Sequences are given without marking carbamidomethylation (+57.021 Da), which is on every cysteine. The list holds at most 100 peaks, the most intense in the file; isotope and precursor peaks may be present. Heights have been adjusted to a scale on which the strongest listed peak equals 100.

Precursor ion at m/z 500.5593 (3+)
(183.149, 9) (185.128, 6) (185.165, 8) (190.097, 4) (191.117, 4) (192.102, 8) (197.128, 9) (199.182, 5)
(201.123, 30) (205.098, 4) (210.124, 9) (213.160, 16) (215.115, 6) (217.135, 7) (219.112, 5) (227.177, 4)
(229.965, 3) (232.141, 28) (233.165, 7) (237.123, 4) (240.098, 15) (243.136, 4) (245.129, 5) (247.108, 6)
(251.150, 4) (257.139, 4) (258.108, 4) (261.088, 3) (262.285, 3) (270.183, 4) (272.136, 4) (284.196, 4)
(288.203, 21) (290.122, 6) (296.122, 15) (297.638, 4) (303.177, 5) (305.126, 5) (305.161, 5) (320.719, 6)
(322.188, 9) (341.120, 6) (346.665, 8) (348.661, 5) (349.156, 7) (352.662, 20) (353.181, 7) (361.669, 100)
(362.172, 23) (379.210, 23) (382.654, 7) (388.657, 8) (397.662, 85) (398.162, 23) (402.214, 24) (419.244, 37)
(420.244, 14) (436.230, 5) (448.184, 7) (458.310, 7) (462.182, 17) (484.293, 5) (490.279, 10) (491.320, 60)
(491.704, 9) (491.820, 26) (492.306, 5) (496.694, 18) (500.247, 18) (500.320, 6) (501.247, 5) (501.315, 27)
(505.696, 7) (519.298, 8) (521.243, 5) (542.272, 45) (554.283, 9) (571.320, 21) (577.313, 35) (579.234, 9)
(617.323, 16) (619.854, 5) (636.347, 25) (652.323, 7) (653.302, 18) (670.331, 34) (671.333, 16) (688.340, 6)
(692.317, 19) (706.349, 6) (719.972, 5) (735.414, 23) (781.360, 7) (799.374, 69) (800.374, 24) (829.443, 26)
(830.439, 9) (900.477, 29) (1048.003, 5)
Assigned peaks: 322.188 y2 | 419.244 y3 | 210.124 y3^2 | 490.279 y4 | 577.313 y5 | 706.349 y6 | 201.123 b2 | 397.662 b7^2 | 462.182 b8^2 | 505.696 b9^2 | 305.161 y2-NH3 | 402.214 y3-NH3 | 688.340 y6-H2O | 388.657 b7-H2O^2 | 496.694 b9-H2O^2 | 398.162 b7^2+i | 420.244 y3+i
ID: LSVHFGDESAPFR + a calcium ion in place of two protons (+37.947 Da) (site open)
Estimated probability: 0.90
Lower-ranked matches: none found

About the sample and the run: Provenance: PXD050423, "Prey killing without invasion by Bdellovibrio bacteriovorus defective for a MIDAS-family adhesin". Digestion of the proteins employed trypsin. How were the spectra acquired? On Q Exactive, using HCD.